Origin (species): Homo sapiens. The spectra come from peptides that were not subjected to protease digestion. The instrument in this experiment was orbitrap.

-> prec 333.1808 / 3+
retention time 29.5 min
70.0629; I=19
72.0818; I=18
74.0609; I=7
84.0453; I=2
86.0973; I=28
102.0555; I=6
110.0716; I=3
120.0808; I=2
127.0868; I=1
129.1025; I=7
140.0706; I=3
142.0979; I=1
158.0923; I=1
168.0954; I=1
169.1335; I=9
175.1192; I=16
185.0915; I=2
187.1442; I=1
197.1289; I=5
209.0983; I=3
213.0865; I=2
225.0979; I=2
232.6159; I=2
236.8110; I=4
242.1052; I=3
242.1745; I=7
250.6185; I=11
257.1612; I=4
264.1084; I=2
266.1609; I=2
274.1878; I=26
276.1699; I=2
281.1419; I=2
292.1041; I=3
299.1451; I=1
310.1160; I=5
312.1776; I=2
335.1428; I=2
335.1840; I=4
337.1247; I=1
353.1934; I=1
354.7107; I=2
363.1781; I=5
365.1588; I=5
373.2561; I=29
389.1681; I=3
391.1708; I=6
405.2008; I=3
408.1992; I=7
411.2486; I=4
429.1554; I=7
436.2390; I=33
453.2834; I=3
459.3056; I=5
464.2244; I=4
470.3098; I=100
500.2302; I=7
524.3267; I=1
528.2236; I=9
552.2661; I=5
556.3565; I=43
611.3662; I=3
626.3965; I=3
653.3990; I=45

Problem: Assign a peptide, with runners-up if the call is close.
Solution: M[Oxidation]SHGVPVVR - firm

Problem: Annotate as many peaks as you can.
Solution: 175.1192 is y1; 274.1878 is y2; 373.2561 is y3; 470.3098 is y4; 626.3965 is y6; 429.1554 is b4; 528.2236 is b5; 158.0923 is y1-17; 257.1612 is y2-17; 453.2834 is y4-17; 365.1588 is b4-64; 464.2244 is b5-64; 500.2302 is a5; 169.1335 is internal VP-28; 197.1289 is internal VP; 225.0979 is internal SH; 72.0818 is V immonium; 110.0716 is H immonium

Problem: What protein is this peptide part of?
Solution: Lysine-specific demethylase 5C (KDM5C, P41229), residues 577 to 585 (shared; other genes: 1).

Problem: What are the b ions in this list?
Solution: b4 and b5.

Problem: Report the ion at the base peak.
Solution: m/z 470.3098 = y4; the last 4 residues (PVVR), charge 1+.